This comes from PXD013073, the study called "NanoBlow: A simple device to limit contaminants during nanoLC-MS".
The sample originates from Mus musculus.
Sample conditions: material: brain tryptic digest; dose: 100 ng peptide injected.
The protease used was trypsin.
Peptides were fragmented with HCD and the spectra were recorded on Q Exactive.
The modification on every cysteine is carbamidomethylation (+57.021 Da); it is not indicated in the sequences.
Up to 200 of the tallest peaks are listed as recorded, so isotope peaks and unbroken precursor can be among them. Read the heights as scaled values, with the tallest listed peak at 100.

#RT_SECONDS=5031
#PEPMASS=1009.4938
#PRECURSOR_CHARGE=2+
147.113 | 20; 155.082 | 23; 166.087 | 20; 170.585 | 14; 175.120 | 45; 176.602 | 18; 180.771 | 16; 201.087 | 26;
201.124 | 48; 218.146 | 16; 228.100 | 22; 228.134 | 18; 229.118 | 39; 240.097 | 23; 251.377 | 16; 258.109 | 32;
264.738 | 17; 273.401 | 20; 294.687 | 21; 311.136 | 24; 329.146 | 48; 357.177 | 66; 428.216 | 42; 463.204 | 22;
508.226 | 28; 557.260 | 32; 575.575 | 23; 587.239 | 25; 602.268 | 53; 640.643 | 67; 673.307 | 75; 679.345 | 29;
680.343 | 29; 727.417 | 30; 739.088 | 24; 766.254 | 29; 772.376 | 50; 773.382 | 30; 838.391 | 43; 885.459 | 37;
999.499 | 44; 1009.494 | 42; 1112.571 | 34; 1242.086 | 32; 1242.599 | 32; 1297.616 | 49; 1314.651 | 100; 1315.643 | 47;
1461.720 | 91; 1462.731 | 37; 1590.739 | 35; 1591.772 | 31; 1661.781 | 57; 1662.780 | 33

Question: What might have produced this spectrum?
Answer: {"VEQAEFSDLNLVAHANGGF": 0.99}

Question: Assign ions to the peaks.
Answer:
m/z 166.087: y1
m/z 201.087: int AE
m/z 201.124: a2
m/z 228.134: int LN
m/z 229.118: b2
m/z 240.097: int EQ-H2O
m/z 258.109: int EQ
m/z 311.136: int EQA-H2O
m/z 329.146: int EQA
m/z 357.177: b3
m/z 428.216: b4
m/z 557.260: b5
m/z 602.268: y6
m/z 673.307: y7
m/z 772.376: y8
m/z 773.382: y8 M+1
m/z 885.459: y9
m/z 999.499: y10
m/z 1112.571: y11
m/z 1297.616: y13-NH3
m/z 1314.651: y13
m/z 1461.720: y14
m/z 1462.731: y14 M+1
m/z 1590.739: y15
m/z 1661.781: y16
m/z 1662.780: y16 M+1

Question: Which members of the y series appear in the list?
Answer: y1, y6, y7, y8, y9, y10, y11, y13, y14, y15 and y16.